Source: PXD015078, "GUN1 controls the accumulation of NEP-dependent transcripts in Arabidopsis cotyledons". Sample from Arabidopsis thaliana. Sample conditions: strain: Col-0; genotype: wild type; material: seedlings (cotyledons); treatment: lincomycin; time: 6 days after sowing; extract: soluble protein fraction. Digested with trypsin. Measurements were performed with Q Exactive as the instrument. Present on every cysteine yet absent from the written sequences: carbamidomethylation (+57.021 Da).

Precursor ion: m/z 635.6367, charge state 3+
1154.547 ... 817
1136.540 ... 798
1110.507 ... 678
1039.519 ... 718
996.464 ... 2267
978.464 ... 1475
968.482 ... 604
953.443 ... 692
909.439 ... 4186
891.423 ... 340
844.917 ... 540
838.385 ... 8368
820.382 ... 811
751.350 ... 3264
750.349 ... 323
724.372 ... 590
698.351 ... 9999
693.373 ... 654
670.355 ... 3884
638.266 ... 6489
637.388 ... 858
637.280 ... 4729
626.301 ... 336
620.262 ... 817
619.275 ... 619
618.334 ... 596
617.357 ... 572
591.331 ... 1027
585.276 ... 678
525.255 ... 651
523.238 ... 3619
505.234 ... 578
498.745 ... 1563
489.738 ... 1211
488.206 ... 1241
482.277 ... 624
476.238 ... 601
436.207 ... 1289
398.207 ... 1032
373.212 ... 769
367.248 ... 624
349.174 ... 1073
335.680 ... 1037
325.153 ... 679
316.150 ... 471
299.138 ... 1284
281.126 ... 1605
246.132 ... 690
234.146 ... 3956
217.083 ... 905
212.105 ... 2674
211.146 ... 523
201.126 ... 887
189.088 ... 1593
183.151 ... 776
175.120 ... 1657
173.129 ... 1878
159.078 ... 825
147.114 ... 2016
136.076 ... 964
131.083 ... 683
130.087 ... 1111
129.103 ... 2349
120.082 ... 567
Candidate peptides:
1. SEDRPLPNSASLDSSDSK [confident]
Mods: none
Explained intensity: 78%
Bonds covered: 14 of 17
Residues the ladder does not order: S1-E2, D3-R4, P5-L6
Identified fragments:
- y1, 147.114
- y2, 234.146
- y3, 349.174
- y4, 436.207
- y5, 523.238
- y6, 638.266
- y7, 751.350
- y8, 838.385
- y11, 1110.507
- y16++, 844.917
- b2, 217.083
- b4, 488.206
- b6, 698.351
- b7++, 398.207
- b8, 909.439
- b9++, 498.745
- b11, 1154.547
- y1-H2O, 129.103
- y1-NH3, 130.087
- y5-H2O, 505.234
- y6-H2O, 620.262
- y8-H2O, 820.382
- b9-H2O, 978.464
- b9-H2O++, 489.738
- b10-H2O++, 525.255
- b11-H2O, 1136.540
- a2, 189.088
- a6, 670.355
- internal SA-CO, 131.083
- internal SA, 159.078
- internal SL-CO, 173.129
- internal PL-CO, 183.151
- internal SL, 201.126
- internal PL, 211.146
- internal PN, 212.105
- internal PNS-H2O, 281.126
- internal PNS, 299.138
- internal SLD, 316.150
- internal RPL, 367.248
- internal DRPL, 482.277